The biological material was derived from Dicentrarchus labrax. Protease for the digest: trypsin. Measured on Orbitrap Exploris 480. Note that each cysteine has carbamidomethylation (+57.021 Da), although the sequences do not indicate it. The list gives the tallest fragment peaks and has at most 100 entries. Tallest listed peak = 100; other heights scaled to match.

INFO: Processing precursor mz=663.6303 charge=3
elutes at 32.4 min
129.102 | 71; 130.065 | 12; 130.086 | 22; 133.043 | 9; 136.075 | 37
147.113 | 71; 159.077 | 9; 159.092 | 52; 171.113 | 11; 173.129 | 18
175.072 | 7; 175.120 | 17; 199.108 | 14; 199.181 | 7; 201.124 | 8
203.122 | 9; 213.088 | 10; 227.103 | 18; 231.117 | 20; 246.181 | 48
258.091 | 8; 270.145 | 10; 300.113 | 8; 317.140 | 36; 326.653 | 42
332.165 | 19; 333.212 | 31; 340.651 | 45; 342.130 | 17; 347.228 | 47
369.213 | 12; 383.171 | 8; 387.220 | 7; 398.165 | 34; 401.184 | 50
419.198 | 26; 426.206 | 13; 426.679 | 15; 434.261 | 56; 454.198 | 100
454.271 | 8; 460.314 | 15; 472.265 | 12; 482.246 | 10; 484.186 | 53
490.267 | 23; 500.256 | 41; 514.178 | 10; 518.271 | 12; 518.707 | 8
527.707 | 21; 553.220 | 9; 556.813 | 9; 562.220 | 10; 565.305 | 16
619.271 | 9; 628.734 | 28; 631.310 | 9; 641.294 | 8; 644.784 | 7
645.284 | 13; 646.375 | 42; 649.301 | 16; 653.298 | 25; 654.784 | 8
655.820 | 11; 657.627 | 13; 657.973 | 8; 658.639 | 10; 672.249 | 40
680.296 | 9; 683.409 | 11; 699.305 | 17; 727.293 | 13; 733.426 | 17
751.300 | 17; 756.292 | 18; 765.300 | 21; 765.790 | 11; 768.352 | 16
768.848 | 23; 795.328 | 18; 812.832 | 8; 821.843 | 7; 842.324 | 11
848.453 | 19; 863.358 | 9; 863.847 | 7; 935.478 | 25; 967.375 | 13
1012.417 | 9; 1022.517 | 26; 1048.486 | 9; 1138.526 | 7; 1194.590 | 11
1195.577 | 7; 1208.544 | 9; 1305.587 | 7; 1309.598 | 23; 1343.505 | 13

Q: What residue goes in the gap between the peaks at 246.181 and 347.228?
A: The two peaks differ by 101.047; this matches threonine (T), residue mass 101.048.

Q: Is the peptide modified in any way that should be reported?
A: None to report.

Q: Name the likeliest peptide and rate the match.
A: {"CRHPEDGDSSDSWITVK": "secure"}

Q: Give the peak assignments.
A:
- 129.102: y1-H2O
- 130.086: y1-NH3
- 133.043: a1
- 147.113: y1
- 159.092: imm(W)
- 173.129: TV-CO internal
- 175.072: SS internal
- 199.108: PE-CO internal
- 201.124: TV internal
- 227.103: PE internal
- 246.181: y2
- 300.113: b2-NH3
- 317.140: b2
- 340.651: b5²⁺
- 342.130: PED internal
- 347.228: y3
- 398.165: b6²⁺
- 426.206: a3
- 426.679: b7²⁺
- 454.198: b3
- 460.314: y4
- 484.186: b8²⁺
- 514.178: PEDGD internal
- 518.707: b9-H2O²⁺
- 527.707: b9²⁺
- 562.220: b10-H2O²⁺
- 628.734: b11²⁺
- 657.627: p-H2O³⁺
- 672.249: b12²⁺
- 680.296: b5
- 733.426: y6
- 756.292: b13-H2O²⁺
- 765.300: b13²⁺
- 768.352: y14²⁺
- 768.848: y14²⁺ isotope
- 795.328: b6
- 812.832: b14-H2O²⁺
- 821.843: b14²⁺
- 848.453: y7
- 863.358: b15-H2O²⁺
- 863.847: b15-NH3²⁺
- 935.478: y8
- 967.375: b8
- 1022.517: y9
- 1309.598: y12
- 1343.505: b12

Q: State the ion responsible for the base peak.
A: m/z 454.198 corresponds to b3, i.e. the first 3 residues (CRH), charge 1+.

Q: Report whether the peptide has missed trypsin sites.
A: After R2; 1 in total.

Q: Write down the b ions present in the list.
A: b2, b3, b5, b6, b7, b8, b9, b11, b12, b13 and b14.